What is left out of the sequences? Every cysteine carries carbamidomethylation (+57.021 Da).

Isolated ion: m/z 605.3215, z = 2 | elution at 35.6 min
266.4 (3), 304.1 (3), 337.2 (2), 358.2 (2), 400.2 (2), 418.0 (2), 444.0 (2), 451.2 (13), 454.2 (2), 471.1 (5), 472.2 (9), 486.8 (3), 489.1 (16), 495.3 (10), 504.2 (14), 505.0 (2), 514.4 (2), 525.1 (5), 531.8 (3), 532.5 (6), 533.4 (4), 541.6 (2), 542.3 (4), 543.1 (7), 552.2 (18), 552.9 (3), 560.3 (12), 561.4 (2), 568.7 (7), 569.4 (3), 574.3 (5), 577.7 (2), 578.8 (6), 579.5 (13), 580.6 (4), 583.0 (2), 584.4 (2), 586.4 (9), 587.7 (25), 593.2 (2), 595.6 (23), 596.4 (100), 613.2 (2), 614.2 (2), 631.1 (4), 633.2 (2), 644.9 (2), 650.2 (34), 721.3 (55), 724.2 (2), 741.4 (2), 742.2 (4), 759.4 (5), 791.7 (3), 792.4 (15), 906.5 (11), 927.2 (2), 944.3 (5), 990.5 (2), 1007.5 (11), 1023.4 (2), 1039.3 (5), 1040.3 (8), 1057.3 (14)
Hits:
- MATNAAAQNAIK(+6) [0.99]
Modified residues: a heavy SILAC label on K12 | Calculated mass: 1208.6279 Da | Cleavages seen: 10 of 11 | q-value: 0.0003 | From protein: Talin-1 (Tln1, P26039) | Taxon: Mus musculus | Precursor neutral mass: 1208.628 Da | Order taken from the database: M1-A2
Explained peaks: 337.2 (y3 +AIK(+6)); 451.2 (y4 +N); 579.5 (y5 +Q); 650.2 (y6 +A); 721.3 (y7 +A); 792.4 (y8 +A); 906.5 (y9 +N); 1007.5 (y10 +T); 504.2 (y10²⁺); 304.1 (b3 +MAT); 489.1 (b5 +NA); 560.3 (b6 +A); 631.1 (b7 +A); 759.4 (b8 +Q); 944.3 (b10 +NA); 1057.3 (b11 +I); 633.2 (y6-NH3); 495.3 (y10-H2O²⁺); 471.1 (b5-H2O); 472.2 (b5-NH3); 542.3 (b6-H2O); 543.1 (b6-NH3); 613.2 (b7-H2O); 614.2 (b7-NH3); 742.2 (b8-NH3); 1039.3 (b11-H2O); 1040.3 (b11-NH3); 596.4 (precursor-H2O²⁺); 580.6 (y5 13C)

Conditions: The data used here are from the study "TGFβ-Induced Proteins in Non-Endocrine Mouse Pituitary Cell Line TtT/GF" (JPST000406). The sample material stems from Mus musculus. Conditions of this sample: strain: TtT/GF; material: cultured cells; silac mix: vehicle (light) and TGFβ (heavy); fraction: fraction 21. The digest was prepared with trypsin. Tandem mass spectra were obtained on LTQ Orbitrap. Expect fragment mass errors of up to 0.5 m/z.